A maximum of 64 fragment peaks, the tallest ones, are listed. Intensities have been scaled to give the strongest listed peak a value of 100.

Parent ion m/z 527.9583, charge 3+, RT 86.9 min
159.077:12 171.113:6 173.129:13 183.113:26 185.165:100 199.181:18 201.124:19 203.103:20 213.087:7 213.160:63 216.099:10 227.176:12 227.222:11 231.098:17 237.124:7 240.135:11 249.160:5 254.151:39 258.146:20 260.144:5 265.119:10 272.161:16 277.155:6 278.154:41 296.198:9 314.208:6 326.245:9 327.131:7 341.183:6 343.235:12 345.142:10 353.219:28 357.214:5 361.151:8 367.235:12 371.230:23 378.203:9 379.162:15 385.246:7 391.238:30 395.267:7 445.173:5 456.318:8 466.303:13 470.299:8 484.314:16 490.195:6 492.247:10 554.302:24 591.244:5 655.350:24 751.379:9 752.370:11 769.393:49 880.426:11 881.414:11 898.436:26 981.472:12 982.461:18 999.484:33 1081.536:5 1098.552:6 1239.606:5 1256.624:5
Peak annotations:
- 278.15: y2 +MK
- 391.24: y3 +L
- 554.30: y4 +Y
- 655.35: y5 +T
- 769.39: y6 +N
- 898.44: y7 +E
- 999.48: y8 +T
- 1098.55: y9 +V
- 1256.62: y11 +SA
- 213.16: b2 +VL
- 326.25: b3 +L
- 484.31: b5 +SA
- 260.14: y2-18
- 751.38: y6-18
- 752.37: y6-17
- 880.43: y7-18
- 881.41: y7-17
- 981.47: y8-18
- 982.46: y8-17
- 1081.54: y9-17
- 1239.61: y11-17
- 395.27: b4-18
- 466.30: b5-18
- 185.17: a2
- 456.32: a5
- 159.08: SA internal
- 171.11: AV internal
- 173.13: LS-28 internal
- 183.11: LS-18 internal
- 199.18: LL-28 internal
- 201.12: LS internal
- 203.10: TE-28 internal
- 213.09: TE-18 internal
- 216.10: NT internal
- 227.18: LL internal
- 231.10: TE internal
- 237.12: TY-28 internal
- 240.14: SAV-18 internal
- 249.16: YL-28 internal
- 254.15: LSA-18 internal
- 258.15: SAV internal
- 265.12: TY internal
- 272.16: LSA internal
- 277.16: YL internal
- 296.20: LLS-18 internal
- 314.21: LLS internal
- 327.13: TEN-18 internal
- 345.14: TEN internal
- 361.15: NTY-18 internal
- 371.23: LSAV internal
- 378.20: TYL internal
- 379.16: NTY internal
- 385.25: LLSA internal
- 492.25: NTYL internal
Best hit: VLLSAVTENTYLMK, probability 99%
Mods: none; Molecular formula: C71H120N16O22S; Calculated mass: 1580.8484 Da; Matched intensity: 90%; Backbone bonds with an ion: 10 of 13; Taxon: Danio rerio; Measured neutral mass: 1580.853 Da; Residues the ladder does not order: V1-L2, S4-A5, M13-K14

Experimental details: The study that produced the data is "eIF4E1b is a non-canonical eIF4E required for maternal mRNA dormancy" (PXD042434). The sample was obtained from Danio rerio. Digested with trypsin. Method used for fragmentation: HCD.